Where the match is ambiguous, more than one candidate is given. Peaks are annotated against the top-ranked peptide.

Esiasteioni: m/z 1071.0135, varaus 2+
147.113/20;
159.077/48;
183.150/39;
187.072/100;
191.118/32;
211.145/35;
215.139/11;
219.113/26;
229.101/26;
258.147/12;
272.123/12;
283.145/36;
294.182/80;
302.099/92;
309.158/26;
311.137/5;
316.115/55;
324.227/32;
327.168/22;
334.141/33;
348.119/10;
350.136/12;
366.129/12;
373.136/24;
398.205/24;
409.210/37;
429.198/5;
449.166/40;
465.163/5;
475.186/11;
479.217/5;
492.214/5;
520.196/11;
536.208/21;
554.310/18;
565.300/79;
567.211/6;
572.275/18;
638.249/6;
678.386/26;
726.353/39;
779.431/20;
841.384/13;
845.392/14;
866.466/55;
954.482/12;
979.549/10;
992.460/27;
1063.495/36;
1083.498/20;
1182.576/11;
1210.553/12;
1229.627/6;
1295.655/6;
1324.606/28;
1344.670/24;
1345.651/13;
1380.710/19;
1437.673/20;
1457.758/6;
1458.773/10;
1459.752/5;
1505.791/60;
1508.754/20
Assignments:
y1 147.113
y2 294.182
y3 409.210
y5 565.300
y6 678.386
y7 779.431
y8 866.466
y9 979.549
y11 1229.627
y12 1344.670
y13 1457.758
b2 219.113
b3 334.141
b4 449.166
a2 191.118
int(GVD) 272.123
int(ADD) 302.099
int(DSY-H2O) 348.119
int(DAY) 350.136
int(DSY) 366.129
int(ADDA) 373.136
int(DDAY) 465.163
int(YIDS) 479.217
y13 M+1 1458.773
Potential peptides:
1. FADDAYIDSYISTIGVDFK via the M+1 peak (99%)
Mods: none | Share of listed intensity explained: 42% | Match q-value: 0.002 | From protein: Ras-related protein RABD1 (RABD1, Q9ZRE2) | Protein's organism: Arabidopsis thaliana | Neutral mass: 2140.012 Da (M+1 peak) | Stretches of unproven order: F1-A2, A5-Y6, S9-Y10, G15-V16

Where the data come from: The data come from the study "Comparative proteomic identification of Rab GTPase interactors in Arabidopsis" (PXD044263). The material is from Arabidopsis thaliana. Sample details: strain: Col-0; material: roots; treatment: naphthyl acetic acid; dose: 5 µM; time: 3 days after treatment (17 days growth); medium: 0.3x Murashige and Skoog, 1% sucrose, liquid; extract: anti-GFP co-immunoprecipitation of crosslinked microsomes. Digested with trypsin. The peptides were measured on Q Exactive.